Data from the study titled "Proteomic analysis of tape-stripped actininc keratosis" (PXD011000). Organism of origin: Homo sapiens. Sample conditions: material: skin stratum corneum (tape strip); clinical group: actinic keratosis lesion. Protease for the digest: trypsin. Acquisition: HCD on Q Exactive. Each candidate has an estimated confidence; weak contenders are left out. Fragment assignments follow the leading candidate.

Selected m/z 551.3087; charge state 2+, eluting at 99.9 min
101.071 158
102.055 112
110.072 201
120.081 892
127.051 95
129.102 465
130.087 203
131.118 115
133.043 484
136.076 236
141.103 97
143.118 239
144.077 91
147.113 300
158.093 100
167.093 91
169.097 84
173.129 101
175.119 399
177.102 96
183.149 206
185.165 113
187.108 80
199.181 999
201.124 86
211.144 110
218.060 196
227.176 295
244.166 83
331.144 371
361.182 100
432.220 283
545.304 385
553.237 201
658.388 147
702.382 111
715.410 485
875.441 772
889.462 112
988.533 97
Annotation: 133.043 immonium C(cam), 158.093 y(1)-17, 175.119 y(1), 199.181 a(2), 218.060 internal C(cam)G, 227.176 b(2), 331.144 internal LC(cam)G, 361.182 y(2), 432.220 y(3), 545.304 y(4), 658.388 y(5), 715.410 y(6), 875.441 y(7), 988.533 y(8)
Possible sequences:
1. LLC(cam)GLLAE(cam)R [0.90]
Theoretical neutral mass: 1100.6012 Da
Mass error: +1.5 ppm
Share of listed intensity explained: 52%
Bonds covered: 8 of 8
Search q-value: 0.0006
Species: Homo sapiens